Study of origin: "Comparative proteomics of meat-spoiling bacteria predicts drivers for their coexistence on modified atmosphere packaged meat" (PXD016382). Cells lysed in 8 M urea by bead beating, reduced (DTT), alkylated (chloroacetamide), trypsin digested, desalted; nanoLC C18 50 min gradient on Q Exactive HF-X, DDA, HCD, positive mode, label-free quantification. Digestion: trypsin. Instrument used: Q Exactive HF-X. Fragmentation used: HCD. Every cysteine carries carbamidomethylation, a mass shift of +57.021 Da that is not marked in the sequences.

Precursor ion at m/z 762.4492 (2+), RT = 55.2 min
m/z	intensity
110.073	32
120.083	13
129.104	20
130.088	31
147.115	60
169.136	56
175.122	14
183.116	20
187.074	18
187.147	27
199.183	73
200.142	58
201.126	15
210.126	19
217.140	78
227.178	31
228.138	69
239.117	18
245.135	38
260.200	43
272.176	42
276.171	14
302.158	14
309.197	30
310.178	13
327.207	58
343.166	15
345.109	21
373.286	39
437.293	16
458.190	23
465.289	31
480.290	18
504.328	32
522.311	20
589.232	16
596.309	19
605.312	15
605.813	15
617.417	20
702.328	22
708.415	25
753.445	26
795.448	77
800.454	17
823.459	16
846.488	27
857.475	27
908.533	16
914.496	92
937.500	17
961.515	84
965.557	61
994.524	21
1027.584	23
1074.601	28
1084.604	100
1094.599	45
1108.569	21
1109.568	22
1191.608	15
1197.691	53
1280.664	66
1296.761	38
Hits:
* QVVIGLGGPFQGVPR (99%)
Mods: none
Calculated mass: 1522.8620 Da
Explained intensity: 33%
Bonds covered: 9 of 14
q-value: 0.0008
From protein: Formate--tetrahydrofolate ligase (fhs, A0A2X0RNJ5)
Position in protein: 178-192
Species: Brochothrix thermosphacta
Order not fixed by the main ion series: Q1-V2, P9-V13
Fragment ions: 120.083 (imm. F) | 175.122 (y1) | 200.142 (a2) | 210.126 (b2-H2O) | 228.138 (b2) | 272.176 (y2) | 309.197 (b3-H2O) | 310.178 (b3-NH3) | 327.207 (b3) | 480.290 (b5-NH3) | 753.445 (p-H2O(2+)) | 800.454 (y7) | 857.475 (y8) | 914.496 (y9) | 1027.584 (y10) | 1084.604 (y11) | 1197.691 (y12) | 1296.761 (y13)
Further peaks fit a co-eluting peptide: IITHPNFNGNTLDNDIMLIK (3+, m/z 761.74): 147.115 (y1) | 227.178 (b2) | 260.200 (y2) | 373.286 (y3) | 465.289 (b4) | 504.328 (y4) | 617.417 (y5) | 823.459 (b7) | 846.488 (y7) | 937.500 (b8) | 961.515 (y8) | 994.524 (b9) | 1074.601 (y9) | 1108.569 (b10)